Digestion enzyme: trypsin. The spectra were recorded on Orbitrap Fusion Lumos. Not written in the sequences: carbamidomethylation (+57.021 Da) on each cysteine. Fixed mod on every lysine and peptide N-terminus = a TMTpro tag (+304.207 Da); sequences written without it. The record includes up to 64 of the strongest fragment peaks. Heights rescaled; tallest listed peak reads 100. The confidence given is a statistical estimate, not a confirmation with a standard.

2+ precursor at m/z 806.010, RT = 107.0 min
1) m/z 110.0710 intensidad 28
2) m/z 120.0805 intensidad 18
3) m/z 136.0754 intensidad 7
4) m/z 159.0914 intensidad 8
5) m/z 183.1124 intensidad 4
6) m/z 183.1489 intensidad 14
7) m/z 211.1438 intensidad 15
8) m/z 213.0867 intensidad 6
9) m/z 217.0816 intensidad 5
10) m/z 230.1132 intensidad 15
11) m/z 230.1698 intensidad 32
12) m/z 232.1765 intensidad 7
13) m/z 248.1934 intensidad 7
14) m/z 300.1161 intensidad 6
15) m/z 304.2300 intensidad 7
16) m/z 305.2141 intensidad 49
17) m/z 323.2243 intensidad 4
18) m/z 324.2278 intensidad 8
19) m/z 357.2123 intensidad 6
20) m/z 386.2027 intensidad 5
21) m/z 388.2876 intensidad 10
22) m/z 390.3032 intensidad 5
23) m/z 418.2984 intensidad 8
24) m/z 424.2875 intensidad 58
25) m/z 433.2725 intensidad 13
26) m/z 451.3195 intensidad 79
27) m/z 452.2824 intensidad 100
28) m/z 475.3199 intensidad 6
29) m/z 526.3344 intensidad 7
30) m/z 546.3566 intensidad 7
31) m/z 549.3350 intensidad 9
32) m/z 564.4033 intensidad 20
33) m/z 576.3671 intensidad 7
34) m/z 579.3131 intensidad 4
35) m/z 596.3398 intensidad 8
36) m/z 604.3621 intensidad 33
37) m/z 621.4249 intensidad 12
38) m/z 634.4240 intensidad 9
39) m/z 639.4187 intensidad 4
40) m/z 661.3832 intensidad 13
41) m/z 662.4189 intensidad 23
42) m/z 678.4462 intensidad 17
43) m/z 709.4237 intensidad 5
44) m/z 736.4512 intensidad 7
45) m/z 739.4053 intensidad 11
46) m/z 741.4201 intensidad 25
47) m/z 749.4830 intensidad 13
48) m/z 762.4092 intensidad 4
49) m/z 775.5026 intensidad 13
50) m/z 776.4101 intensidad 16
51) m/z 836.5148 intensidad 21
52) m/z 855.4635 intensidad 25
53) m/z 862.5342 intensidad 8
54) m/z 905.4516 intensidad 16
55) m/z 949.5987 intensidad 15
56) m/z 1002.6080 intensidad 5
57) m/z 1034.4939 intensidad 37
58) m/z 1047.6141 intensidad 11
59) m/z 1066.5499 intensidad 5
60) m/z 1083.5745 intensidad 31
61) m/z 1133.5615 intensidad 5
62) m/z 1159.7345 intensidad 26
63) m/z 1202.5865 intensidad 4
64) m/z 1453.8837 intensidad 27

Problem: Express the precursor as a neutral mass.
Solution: Using (m/z − 1.00728) × 2, the mass is 1610.005 Da.

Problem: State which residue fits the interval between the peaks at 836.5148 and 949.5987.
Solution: The two peaks differ by 113.0839; this matches leucine or isoleucine (L/I), residue mass 113.0841.

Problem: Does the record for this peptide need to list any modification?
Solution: No, none.

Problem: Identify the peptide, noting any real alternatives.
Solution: FPILSANIK (99%)

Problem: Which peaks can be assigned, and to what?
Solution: 120.0805 = imm(F) | 183.1489 = int. PI-CO | 211.1438 = int. PI | 305.2141 = intact tag | 324.2278 = int. PIL | 386.2027 = int. LSAN | 424.2875 = a1 | 451.3195 = y1 | 452.2824 = b1 | 549.3350 = b2 | 564.4033 = y2 | 596.3398 = int. PILSAN | 634.4240 = a3 | 662.4189 = b3 | 678.4462 = y3 | 749.4830 = y4 | 775.5026 = b4 | 836.5148 = y5 | 862.5342 = b5 | 949.5987 = y6 | 1047.6141 = b7 | 1159.7345 = y8
Likely also present: QLDDEEVSEFALDGLK, charge 3, m/z 806.10; its peaks: 546.3566 = b2 | 621.4249 = y3 | 661.3832 = b3 | 736.4512 = y4 | 776.4101 = b4 | 905.4516 = b5 | 1034.4939 = b6 | 1133.5615 = b7